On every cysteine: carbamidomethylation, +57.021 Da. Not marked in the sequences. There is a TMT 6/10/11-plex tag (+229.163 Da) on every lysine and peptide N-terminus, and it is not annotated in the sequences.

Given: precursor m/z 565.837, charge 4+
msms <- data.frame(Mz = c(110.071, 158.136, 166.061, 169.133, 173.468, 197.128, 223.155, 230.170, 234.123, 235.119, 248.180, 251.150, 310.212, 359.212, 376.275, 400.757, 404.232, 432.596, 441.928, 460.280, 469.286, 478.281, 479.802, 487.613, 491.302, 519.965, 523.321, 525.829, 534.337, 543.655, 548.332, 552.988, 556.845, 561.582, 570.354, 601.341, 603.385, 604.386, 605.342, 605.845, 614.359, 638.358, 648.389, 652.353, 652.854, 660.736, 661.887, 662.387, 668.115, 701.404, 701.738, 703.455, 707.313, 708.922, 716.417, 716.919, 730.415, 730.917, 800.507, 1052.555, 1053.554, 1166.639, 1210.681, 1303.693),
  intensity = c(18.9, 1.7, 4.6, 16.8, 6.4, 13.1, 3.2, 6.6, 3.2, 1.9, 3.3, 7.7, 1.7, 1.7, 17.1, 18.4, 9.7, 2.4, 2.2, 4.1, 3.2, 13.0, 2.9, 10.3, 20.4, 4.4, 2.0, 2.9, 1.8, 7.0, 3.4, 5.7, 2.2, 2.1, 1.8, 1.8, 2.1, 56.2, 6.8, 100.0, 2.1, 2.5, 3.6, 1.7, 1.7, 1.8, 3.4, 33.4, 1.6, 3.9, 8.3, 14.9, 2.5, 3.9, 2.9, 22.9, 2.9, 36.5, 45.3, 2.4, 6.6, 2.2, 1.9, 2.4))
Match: EIEKHDIHPVIDK
Chance of being right: 0.99
Not ruled out: n/a
PTMs: only the fixed ones
Chemical formula: C94[13C]12H173N22[15N]3O28
Theoretical neutral mass: 2259.3196 Da
Backbone bonds with an ion: 11 of 12
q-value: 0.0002
Measured neutral mass: 2259.319 Da
Order taken from the database: I2-E3
Marked peaks: 110.071: imm H | 169.133: internal-PV-28 | 197.128: internal-PV | 223.155: internal-IH-28 | 230.170: intact tag | 235.119: internal-HP | 251.150: internal-IH | 310.212: internal-PVI | 359.212: b1 | 376.275: y1 | 400.757: y5^2 | 404.232: b6^3 | 441.928: b7^3 | 460.280: y6-18^2 | 469.286: y6^2 | 479.802: b4^2 | 487.613: b8^3 | 491.302: y2 | 519.965: b9^3 | 525.829: y7^2 | 548.332: b5^2 | 552.988: b10^3 | 561.582: prec-17^4 | 601.341: b3 | 604.386: y3 | 605.845: b6^2 | 662.387: b7^2 | 703.455: y4 | 730.917: b8^2 | 800.507: y5 | 1210.681: b6

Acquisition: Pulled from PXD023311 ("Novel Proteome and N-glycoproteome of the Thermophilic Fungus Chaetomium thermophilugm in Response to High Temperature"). Sample from Thermochaetoides thermophila. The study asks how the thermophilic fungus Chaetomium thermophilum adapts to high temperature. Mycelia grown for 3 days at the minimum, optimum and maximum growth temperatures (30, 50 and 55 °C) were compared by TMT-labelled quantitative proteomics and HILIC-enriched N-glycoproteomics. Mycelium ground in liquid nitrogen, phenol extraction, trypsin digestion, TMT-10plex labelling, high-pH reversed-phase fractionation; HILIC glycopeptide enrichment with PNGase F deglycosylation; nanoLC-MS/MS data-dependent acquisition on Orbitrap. Conditions of this sample: strain: CGMCC 3.17990; material: mycelium; medium: CCM medium; time: 3 days growth; temperature: 30, 50 and 55 °C mixed in one TMT set; fraction: 15. The proteins had been digested by trypsin. Mass spectrometer Q Exactive Plus, fragmentation HCD.